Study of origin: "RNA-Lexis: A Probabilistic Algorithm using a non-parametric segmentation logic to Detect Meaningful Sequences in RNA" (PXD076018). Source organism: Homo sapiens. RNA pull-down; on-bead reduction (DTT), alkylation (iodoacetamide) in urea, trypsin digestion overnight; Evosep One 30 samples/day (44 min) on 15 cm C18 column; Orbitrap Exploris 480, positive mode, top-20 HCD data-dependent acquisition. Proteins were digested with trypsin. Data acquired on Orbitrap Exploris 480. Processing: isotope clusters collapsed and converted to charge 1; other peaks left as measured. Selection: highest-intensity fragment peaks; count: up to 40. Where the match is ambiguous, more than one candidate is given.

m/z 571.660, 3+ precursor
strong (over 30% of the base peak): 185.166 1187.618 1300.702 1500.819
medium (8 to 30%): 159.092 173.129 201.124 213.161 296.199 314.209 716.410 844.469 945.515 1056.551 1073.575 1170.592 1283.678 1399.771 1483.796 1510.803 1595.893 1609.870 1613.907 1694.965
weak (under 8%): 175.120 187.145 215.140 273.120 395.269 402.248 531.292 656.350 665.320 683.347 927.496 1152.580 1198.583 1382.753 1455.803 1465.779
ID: VLTVINQTQK[+57.0215]ENLR
Posterior probability: 90%
Also possible: n/a
Mods: carbamidomethylation on K10
Elemental formula: C73H129N23O24
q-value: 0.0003
Protein match: Large ribosomal subunit protein uL29 (RPL35, P42766)
Protein positions: 57-70
Observed mass: 1711.958 Da
Peak identities:
| m/z | ion |
|---|---|
| 175.120 | y1 |
| 402.248 | y3 |
| 531.292 | y4 |
| 716.410 | y5 |
| 844.469 | y6 |
| 945.515 | y7 |
| 1073.575 | y8 |
| 1187.618 | y9 |
| 1300.702 | y10 |
| 1399.771 | y11 |
| 1500.819 | y12 |
| 1613.907 | y13 |
| 213.161 | b2 |
| 314.209 | b3 |
| 1056.551 | y8-NH3 |
| 1170.592 | y9-NH3 |
| 1283.678 | y10-NH3 |
| 1382.753 | y11-NH3 |
| 1483.796 | y12-NH3 |
| 1595.893 | y13-H2O |
| 296.199 | b3-H2O |
| 395.269 | b4-H2O |
| 185.166 | a2 |
| 173.129 | internal TV-CO |
| 187.145 | internal LT-CO |
| 201.124 | internal TV |
| 215.140 | internal LT |